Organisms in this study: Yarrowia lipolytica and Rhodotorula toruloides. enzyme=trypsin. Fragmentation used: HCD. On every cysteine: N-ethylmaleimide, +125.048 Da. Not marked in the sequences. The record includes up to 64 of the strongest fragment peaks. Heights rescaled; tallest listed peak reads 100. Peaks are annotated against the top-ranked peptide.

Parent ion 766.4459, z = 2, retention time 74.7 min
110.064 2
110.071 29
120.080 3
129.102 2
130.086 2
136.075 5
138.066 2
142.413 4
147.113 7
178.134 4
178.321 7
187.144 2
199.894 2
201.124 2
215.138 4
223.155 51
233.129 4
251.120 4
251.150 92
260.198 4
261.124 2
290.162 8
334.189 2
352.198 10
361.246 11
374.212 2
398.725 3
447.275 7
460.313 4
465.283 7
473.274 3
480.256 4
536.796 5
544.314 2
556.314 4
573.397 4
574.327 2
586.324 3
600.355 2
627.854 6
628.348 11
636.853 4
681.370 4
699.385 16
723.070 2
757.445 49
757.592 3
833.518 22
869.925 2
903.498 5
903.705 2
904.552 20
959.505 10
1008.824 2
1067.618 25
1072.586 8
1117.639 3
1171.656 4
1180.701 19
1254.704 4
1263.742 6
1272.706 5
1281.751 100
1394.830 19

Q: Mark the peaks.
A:
147.113: y1 +K
260.198: y2 +I
361.246: y3 +T
460.313: y4 +V
573.397: y5 +L
833.518: y7 +PY
904.552: y8 +A
1067.618: y9 +Y
1180.701: y10 +L
1281.751: y11 +T
1394.830: y12 +L
251.150: b2 +HL
352.198: b3 +T
465.283: b4 +L
628.348: b5 +Y
699.385: b6 +A
398.725: b7 2+ +P
959.505: b8 +Y
480.256: b8 2+
1072.586: b9 +L
536.796: b9 2+
1171.656: b10 +V
586.324: b10 2+
1272.706: b11 +T
636.853: b11 2+
129.102: y1-H2O
130.086: y1-NH3
1263.742: y11-H2O
334.189: b3-H2O
447.275: b4-H2O
681.370: b6-H2O
1254.704: b11-H2O
627.854: b11-H2O 2+
223.155: a2
600.355: a5
757.445: parent-H2O 2+
187.144: internal-LT-CO
201.124: internal-VT
215.138: internal-LT
233.129: internal-PY-CO
261.124: internal-PY
374.212: internal-PYL
473.274: internal-PYLV
574.327: internal-PYLVT
110.071: immonium H
136.075: immonium Y

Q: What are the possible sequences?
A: HLTLYAPYLVTIK 0.99

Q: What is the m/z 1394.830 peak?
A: At m/z 1394.830: y12, corresponding to the last 12 residues (LTLYAPYLVTIK), charge 1+.